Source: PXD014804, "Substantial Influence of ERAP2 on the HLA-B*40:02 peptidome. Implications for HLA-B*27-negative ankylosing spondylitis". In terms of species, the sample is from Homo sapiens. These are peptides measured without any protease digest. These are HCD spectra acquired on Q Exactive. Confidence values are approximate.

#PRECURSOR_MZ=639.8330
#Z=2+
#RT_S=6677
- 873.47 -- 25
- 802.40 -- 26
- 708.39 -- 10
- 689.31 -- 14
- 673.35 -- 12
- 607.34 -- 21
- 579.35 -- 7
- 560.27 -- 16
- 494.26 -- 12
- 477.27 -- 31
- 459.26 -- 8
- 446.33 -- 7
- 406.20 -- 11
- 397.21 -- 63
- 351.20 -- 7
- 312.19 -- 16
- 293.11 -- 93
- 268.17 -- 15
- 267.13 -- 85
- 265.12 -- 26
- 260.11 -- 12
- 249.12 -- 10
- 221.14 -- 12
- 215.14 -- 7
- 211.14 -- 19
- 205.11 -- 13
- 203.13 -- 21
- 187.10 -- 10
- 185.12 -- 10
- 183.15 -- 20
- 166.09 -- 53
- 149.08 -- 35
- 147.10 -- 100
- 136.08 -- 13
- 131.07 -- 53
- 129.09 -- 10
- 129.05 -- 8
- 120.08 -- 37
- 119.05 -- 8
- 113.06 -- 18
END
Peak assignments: 166.09: y1 | 267.13: y2 | 477.27: y4 | 873.47: y8 | 293.11: b2 | 406.20: b3 | 560.27: b5 | 673.35: b6 | 802.40: b7 | 249.12: y2-H2O | 459.26: y4-H2O | 265.12: a2 | 183.15: internal IP-CO | 211.14: internal IP | 215.14: internal IT | 268.17: internal IPG | 312.19: internal PIT | 397.21: internal EIPG | 494.26: internal PGLEP | 607.34: internal PGLEPI | 120.08: Imm-F | 136.08: Imm-Y
Top hit: YEIPGLEPITF
Confidence in the match: firm, 99%
Other candidates: none
PTMs: none; Molecular formula: C62H91N11O18; Explained intensity: 64%; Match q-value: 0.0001; Taxon: Homo sapiens; Neutral mass: 1277.651 Da; Order not shown by the fragments: Y1-E2, P4-G5, P8-I9